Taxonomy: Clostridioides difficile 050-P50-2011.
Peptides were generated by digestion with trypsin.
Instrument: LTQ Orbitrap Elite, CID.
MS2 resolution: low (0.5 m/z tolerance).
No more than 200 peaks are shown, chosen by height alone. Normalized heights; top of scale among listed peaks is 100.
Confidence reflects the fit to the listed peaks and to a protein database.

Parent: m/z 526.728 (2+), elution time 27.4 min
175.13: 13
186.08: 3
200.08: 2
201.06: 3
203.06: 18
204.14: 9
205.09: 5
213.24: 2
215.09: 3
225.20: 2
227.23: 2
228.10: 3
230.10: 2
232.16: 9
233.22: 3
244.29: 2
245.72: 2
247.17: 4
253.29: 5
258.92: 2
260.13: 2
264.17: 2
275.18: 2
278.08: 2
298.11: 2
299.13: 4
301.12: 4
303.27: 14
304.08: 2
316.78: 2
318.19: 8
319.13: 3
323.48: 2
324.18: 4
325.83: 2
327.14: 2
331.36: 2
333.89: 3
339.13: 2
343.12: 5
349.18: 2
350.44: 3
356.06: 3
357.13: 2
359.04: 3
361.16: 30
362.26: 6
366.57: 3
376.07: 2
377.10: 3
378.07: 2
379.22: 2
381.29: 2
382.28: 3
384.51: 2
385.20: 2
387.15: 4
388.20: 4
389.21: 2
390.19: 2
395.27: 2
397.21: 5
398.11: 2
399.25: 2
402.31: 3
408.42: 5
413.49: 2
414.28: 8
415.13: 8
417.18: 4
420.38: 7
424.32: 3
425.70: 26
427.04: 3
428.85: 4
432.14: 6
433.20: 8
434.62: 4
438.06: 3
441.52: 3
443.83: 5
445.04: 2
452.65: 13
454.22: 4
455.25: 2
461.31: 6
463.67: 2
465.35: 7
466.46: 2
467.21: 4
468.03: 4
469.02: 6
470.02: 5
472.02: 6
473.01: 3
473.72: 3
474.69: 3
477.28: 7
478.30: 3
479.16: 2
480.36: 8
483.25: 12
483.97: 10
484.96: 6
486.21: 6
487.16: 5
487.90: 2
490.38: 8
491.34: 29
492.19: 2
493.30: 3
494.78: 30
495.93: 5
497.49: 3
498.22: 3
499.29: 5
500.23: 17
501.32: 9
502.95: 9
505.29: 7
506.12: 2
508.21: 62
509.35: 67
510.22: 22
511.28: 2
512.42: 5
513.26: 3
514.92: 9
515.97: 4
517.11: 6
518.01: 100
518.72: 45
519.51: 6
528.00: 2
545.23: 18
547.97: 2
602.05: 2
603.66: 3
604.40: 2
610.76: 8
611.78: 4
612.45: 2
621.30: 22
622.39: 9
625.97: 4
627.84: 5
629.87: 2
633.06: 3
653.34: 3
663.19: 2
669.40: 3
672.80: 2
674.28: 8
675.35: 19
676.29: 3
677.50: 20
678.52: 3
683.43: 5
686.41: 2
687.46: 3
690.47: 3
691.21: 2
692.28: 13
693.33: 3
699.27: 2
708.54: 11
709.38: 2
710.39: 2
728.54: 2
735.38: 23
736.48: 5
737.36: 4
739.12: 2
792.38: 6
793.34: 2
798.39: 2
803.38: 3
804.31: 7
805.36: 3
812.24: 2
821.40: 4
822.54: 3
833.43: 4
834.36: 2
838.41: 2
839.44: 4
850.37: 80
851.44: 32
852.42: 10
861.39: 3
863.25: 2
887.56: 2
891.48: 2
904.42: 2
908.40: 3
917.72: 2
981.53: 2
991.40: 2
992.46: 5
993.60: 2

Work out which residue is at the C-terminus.
Arginine [R].

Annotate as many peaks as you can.
232.16: y2+, 361.16: y3+, 508.21: y4+, 621.30: y5+, 735.38: y6+, 850.37: y7+, 425.70: y7++, 491.34: y8++, 203.06: b2+, 318.19: b3+, 432.14: b4+, 545.23: b5+, 692.28: b6+, 821.40: b7+, 415.13: b4-NH3+, 674.28: b6-H2O+, 804.31: b7-NH3+, 175.13: y1+ or a2+, 518.01: precursor-H2O++, 362.26: y3+ 13C, 622.39: y5+ 13C, 693.33: b6+ 13C, 736.48: y6+ 13C, 805.36: b7-NH3+ 13C, 851.44: y7+ 13C

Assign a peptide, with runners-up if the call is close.
1. AMDNLM[+15.9949]EGR - very high, 99%